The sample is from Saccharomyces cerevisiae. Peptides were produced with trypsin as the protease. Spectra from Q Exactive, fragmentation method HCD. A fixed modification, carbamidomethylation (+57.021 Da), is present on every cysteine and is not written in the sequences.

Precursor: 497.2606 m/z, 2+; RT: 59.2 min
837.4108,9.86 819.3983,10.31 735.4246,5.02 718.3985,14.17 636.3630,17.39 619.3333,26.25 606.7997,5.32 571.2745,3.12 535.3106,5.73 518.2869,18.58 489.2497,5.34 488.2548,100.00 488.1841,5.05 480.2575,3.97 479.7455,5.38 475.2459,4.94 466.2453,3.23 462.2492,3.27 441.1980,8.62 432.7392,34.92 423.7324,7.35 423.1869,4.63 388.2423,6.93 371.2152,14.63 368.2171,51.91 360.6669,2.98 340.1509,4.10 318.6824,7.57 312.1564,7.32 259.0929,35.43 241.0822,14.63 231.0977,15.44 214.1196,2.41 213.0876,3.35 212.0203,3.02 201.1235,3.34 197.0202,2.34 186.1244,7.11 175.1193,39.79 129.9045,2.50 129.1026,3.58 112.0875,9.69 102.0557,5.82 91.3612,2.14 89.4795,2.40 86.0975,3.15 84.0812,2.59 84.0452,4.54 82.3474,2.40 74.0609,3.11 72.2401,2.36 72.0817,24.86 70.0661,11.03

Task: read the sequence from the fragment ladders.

The 2+ precursor ion, m/z 497.2606, has neutral mass 992.507 Da.

y series, C-terminal residue first, counted from water plus a proton (19.018):
y1 175.1193: +156.1015 = R
y3 388.2423: +213.1230 = a gap that may be G + R, or N + V (this step gives no order)
y4 535.3106: +147.0683 = F
y5 636.3630: +101.0524 = T
y6 735.4246: +99.0616 = V
Delta (MH+ - last y): 258.09 = possibly E + E

b series, reading in from the N-terminus, initial value a proton (1.007):
b2 259.0929: +258.0856 = possibly E + E
b 819.3983: +560.3054 = an unassigned stretch
MH+ minus water minus the last b ion: 156.11 = R

What the steps support is <gap 258.0856>VTF<gap 213.1230>R; they leave the rest open.

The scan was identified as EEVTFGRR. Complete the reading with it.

Gap 258.0856 -> EE (258.085)
Gap 213.1230 -> GR (213.123)
Total: 992.504 Da calculated, 992.507 Da from the precursor.

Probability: 0.99
Peaks accounted for: 175.1193 (y1), 388.2423 (y3), 535.3106 (y4), 636.3630 (y5), 318.6824 (y5 2+), 735.4246 (y6), 368.2171 (y6 2+), 432.7392 (y7 2+), 259.0929 (b2), 819.3983 (b7), 371.2152 (y3-NH3), 518.2869 (y4-NH3), 619.3333 (y5-NH3), 718.3985 (y6-NH3), 423.7324 (y7-H2O 2+), 241.0822 (b2-H2O), 340.1509 (b3-H2O), 441.1980 (b4-H2O), 102.0557 (a1), 231.0977 (a2), 488.2548 (parent-H2O 2+), 201.1235 (internal-VT), 462.2492 (internal-TFGR), 72.0817 (immonium V), 74.0609 (immonium T), 84.0452 (immonium E-H2O), 112.0875 (immonium R-NH3)